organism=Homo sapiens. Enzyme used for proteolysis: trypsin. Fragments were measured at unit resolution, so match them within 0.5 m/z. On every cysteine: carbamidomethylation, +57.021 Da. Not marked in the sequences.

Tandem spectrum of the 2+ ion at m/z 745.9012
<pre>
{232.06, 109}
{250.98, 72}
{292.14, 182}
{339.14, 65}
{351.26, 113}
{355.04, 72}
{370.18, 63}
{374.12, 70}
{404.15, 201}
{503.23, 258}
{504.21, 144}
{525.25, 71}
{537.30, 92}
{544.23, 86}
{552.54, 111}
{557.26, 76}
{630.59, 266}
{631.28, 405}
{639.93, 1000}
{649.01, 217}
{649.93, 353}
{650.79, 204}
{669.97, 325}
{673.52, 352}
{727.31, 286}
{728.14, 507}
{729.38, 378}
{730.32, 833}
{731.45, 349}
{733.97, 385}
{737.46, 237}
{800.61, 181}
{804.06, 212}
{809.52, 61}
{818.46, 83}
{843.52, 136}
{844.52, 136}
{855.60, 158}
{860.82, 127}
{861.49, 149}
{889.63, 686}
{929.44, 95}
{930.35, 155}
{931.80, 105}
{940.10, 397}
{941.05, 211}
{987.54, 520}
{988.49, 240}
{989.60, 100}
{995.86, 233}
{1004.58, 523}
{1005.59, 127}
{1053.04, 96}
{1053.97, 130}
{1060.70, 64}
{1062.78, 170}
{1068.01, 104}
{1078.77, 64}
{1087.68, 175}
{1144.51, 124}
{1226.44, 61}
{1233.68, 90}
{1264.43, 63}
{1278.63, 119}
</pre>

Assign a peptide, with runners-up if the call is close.
LVYQGSIGGIVGDGR (99%)

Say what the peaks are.
y2	232.06
y4	404.15
y5	503.23
b4	504.21
b5-NH3	544.23
b6-NH3	631.28
y13^2+	639.93
y7	673.52
y8	730.32
y8 isotope	731.45
b8	818.46
y9	843.52
y10	930.35
y11	987.54
b11	1087.68
b12	1144.51
y13	1278.63

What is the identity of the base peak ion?
The ion at m/z 639.93 is y13^2+, corresponding to the last 13 residues (YQGSIGGIVGDGR), charge 2+.

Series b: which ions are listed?
b4, b8, b11 and b12.

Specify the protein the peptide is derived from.
Protein TANC2 (TANC2, Q9HCD6), residues 1658 to 1672.

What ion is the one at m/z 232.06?
The ion at m/z 232.06 is y2, corresponding to the last 2 residues (GR), charge 1+.